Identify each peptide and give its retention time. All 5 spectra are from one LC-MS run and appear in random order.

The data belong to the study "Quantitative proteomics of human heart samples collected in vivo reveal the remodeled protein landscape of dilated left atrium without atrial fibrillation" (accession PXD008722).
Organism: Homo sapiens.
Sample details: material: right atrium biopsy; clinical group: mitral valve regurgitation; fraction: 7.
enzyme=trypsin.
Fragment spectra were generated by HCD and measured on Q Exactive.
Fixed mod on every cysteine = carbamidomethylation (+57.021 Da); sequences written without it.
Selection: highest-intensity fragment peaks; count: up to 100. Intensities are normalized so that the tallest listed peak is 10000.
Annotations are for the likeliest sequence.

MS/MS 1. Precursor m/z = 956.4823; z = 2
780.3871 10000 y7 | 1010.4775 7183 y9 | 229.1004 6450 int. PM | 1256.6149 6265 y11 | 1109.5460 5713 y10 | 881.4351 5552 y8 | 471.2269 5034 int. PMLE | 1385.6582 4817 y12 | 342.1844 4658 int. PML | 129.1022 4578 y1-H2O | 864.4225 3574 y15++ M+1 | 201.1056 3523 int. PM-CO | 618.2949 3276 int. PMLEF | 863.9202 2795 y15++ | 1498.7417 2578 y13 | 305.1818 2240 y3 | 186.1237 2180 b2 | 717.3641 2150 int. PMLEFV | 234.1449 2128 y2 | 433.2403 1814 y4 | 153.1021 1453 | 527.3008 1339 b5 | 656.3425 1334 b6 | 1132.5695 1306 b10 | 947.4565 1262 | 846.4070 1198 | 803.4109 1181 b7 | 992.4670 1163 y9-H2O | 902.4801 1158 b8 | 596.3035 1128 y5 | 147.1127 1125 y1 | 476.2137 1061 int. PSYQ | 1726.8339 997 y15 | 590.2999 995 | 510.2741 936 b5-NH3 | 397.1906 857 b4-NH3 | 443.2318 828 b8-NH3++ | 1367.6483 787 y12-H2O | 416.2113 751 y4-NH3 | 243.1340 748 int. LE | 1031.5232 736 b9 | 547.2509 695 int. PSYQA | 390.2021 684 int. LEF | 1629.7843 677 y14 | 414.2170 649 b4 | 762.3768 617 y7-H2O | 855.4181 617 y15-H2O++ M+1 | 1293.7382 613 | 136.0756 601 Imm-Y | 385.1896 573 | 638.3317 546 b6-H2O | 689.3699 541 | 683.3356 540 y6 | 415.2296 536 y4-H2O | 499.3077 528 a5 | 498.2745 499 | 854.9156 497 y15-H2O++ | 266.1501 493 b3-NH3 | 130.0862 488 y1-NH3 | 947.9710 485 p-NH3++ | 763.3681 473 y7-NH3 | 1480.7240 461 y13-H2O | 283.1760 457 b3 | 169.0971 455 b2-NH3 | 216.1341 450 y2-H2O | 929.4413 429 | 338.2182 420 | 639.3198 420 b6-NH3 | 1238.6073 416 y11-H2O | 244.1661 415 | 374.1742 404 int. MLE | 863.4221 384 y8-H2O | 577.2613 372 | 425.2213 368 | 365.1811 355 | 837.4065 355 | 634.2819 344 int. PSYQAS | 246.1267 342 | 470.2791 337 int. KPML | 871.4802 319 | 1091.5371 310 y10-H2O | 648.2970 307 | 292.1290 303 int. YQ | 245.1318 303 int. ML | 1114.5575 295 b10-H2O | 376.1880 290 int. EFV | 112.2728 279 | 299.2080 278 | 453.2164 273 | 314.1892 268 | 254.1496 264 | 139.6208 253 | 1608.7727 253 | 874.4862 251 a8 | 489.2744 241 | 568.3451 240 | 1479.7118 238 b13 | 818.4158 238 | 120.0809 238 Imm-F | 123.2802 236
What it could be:
#1 GKPMLEFVETPSYQASK: confident, 99%
Eluted at 39.0 min

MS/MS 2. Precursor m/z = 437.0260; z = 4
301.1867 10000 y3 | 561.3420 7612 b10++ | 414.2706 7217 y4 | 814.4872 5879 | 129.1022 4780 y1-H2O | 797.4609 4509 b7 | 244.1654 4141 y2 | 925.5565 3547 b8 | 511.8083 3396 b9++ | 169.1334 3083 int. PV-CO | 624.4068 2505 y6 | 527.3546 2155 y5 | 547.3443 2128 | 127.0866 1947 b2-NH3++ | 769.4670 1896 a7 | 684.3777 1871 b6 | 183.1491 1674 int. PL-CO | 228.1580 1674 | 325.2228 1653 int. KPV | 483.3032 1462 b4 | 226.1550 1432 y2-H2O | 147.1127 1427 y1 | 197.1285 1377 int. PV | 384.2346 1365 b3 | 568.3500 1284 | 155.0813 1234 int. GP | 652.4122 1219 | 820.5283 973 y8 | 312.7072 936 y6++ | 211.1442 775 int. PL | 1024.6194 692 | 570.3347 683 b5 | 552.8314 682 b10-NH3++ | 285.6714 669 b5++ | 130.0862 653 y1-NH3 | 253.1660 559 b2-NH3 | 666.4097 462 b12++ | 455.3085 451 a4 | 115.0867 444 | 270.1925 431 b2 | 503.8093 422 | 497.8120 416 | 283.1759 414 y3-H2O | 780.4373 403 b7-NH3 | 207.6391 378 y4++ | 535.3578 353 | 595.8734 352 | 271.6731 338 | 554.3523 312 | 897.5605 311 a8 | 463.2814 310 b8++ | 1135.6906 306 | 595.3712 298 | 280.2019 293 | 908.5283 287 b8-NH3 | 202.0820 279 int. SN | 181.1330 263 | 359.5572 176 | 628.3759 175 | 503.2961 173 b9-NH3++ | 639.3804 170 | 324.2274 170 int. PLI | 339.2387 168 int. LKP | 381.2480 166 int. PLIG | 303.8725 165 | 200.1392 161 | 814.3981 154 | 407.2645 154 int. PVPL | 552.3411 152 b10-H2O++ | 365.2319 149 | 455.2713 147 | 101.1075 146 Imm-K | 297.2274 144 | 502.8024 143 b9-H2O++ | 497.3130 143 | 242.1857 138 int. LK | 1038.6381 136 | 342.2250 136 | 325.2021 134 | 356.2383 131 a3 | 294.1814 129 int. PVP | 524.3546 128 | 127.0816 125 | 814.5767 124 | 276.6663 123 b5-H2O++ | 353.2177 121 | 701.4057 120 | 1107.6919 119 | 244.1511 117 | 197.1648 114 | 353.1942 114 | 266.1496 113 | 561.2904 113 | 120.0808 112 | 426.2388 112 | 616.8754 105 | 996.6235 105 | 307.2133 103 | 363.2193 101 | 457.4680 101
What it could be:
#1 LRNVSNLKPVPLIGPK: confident, 99%
Eluted at 29.9 min

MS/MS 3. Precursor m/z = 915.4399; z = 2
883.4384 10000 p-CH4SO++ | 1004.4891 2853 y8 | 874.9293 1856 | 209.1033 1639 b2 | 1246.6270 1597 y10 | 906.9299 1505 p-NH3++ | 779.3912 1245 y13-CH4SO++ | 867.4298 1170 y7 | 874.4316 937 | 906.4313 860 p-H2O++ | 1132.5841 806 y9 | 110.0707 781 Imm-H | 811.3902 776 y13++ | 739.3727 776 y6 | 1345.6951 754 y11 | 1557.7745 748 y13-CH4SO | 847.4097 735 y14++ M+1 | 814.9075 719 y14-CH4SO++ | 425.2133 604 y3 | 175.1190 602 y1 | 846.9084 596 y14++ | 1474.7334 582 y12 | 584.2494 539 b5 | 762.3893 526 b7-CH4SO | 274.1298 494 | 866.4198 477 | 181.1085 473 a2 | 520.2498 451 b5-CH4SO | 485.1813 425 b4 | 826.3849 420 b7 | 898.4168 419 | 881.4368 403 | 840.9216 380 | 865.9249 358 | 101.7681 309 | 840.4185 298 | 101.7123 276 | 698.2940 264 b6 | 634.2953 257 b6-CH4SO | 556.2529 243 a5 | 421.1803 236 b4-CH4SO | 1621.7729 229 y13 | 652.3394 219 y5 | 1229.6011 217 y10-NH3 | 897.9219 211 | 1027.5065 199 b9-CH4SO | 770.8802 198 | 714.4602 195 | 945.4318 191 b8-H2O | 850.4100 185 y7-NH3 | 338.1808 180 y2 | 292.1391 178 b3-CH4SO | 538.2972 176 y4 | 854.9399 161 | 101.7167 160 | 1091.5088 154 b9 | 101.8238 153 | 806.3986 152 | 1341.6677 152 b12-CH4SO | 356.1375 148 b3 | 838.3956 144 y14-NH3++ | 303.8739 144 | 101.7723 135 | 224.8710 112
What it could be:
#1 HAM(+15.99)EVNKHQSNISYR: confident, 99%
Eluted at 8.3 min

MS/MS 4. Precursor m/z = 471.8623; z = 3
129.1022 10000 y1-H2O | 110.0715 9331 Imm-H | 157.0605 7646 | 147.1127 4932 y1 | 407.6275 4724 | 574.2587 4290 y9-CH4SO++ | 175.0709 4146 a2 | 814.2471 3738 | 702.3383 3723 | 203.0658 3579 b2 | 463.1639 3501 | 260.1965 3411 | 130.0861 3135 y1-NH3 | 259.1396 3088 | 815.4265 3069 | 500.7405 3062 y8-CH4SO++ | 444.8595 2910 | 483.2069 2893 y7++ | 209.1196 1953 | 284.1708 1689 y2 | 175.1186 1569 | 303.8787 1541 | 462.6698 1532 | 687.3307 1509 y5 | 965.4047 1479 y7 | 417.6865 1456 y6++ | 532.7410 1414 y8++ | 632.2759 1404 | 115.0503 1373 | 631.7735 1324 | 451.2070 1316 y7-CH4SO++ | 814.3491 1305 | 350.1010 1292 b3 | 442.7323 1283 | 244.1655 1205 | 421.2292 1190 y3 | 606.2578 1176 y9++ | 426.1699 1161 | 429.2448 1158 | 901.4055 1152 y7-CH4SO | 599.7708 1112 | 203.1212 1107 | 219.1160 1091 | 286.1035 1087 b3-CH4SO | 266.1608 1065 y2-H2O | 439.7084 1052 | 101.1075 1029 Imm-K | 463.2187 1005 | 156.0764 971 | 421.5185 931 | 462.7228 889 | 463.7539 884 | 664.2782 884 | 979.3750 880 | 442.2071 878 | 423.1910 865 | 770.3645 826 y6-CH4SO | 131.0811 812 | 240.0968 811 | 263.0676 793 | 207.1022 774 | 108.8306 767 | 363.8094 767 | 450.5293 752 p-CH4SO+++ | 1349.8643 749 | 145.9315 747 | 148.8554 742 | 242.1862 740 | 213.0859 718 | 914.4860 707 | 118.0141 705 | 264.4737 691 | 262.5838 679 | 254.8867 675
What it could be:
#1 SDM(+15.99)VMM(+15.99)HEHHK: fairly confident, 95%
#2 SDM(+15.99)VM(+15.99)MHEHHK: doubtful, 5%
Positional isomers that this scan does not fully resolve.
Eluted at 0.4 min

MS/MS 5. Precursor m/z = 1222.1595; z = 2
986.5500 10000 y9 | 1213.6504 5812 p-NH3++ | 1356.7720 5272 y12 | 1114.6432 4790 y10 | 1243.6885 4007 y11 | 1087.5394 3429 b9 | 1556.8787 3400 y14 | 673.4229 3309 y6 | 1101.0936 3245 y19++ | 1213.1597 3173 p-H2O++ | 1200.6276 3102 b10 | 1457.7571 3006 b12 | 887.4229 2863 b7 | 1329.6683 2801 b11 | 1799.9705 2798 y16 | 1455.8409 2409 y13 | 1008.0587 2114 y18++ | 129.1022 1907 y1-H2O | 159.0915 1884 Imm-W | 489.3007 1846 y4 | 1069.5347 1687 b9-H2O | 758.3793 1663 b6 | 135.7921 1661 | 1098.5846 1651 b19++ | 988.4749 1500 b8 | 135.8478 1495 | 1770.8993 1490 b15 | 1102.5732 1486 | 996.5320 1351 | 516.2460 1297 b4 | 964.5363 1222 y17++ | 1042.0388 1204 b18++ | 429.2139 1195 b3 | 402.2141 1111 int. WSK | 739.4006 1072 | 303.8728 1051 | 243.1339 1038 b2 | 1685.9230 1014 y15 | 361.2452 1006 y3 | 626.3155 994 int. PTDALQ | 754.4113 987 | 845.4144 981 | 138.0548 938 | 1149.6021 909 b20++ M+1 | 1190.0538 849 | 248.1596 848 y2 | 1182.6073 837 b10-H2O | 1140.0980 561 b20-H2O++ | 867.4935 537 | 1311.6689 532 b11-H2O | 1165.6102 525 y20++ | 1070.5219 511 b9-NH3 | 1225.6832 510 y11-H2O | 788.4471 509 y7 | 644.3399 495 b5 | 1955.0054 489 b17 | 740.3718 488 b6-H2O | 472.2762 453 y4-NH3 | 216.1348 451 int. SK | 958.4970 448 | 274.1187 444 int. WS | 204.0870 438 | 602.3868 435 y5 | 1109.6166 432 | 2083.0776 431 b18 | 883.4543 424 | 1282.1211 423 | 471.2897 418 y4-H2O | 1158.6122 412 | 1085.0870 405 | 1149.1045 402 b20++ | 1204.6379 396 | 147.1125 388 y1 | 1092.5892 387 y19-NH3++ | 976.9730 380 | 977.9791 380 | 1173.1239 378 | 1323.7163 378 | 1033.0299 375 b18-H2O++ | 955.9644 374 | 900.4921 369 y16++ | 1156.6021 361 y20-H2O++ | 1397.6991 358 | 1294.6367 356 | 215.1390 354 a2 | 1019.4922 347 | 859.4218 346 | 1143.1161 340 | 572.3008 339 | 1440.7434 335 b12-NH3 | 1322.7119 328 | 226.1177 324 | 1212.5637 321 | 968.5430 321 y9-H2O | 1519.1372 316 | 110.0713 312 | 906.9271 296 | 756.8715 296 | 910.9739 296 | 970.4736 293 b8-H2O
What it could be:
#1 IEWSKNETVIEKPTDALQITK: confident, 99%
Eluted at 42.7 min